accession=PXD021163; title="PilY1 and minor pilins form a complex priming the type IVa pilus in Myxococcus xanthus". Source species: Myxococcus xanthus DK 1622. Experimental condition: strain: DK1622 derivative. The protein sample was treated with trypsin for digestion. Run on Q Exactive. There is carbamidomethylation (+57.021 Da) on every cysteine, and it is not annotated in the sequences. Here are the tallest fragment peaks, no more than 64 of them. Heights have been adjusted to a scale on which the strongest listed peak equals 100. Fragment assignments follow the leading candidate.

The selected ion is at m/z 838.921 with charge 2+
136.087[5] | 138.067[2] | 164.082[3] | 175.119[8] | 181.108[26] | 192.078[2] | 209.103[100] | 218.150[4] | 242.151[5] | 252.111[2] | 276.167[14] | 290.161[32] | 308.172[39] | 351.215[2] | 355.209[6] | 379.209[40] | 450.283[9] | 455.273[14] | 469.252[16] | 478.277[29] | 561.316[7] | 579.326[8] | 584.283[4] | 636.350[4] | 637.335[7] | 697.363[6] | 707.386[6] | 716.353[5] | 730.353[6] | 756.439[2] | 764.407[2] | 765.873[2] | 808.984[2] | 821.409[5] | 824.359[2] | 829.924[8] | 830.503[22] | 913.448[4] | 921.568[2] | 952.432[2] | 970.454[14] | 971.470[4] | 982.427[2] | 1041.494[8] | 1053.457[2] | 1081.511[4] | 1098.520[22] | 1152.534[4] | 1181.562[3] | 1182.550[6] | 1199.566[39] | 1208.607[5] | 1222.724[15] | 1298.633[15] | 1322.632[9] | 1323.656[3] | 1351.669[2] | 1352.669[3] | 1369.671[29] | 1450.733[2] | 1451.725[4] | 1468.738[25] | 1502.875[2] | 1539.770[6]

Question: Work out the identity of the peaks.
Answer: 218.150 -> y2 | 355.209 -> y3 | 469.252 -> y4 | 584.283 -> y5 | 697.363 -> y6 | 913.448 -> y8 | 970.454 -> y9 | 1041.494 -> y10 | 1098.520 -> y11 | 1199.566 -> y12 | 1298.633 -> y13 | 1369.671 -> y14 | 1468.738 -> y15 | 1539.770 -> y16 | 209.103 -> b2 | 308.172 -> b3 | 379.209 -> b4 | 478.277 -> b5 | 579.326 -> b6 | 636.350 -> b7 | 707.386 -> b8 | 764.407 -> b9 | 1322.632 -> b14 | 730.353 -> b15++ | 765.873 -> b16++ | 1181.562 -> y12-H2O | 1182.550 -> y12-NH3 | 1351.669 -> y14-H2O | 1450.733 -> y15-H2O | 1451.725 -> y15-NH3 | 290.161 -> b3-H2O | 561.316 -> b6-H2O | 181.108 -> a2 | 351.215 -> a4 | 450.283 -> a5 | 829.924 -> p-H2O++ | 242.151 -> internal AVA | 252.111 -> internal NH

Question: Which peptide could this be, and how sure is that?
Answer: {"HAVAVTGAGSELDNHAK": 0.99}

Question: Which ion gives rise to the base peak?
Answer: The identity of the m/z 209.103 peak is b2: the first 2 residues (HA), charge 1+.

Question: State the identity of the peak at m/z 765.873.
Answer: m/z 765.873, ion b16++, the first 16 residues (HAVAVTGAGSELDNHA), charge 2+.

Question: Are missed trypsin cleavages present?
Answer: No site was missed.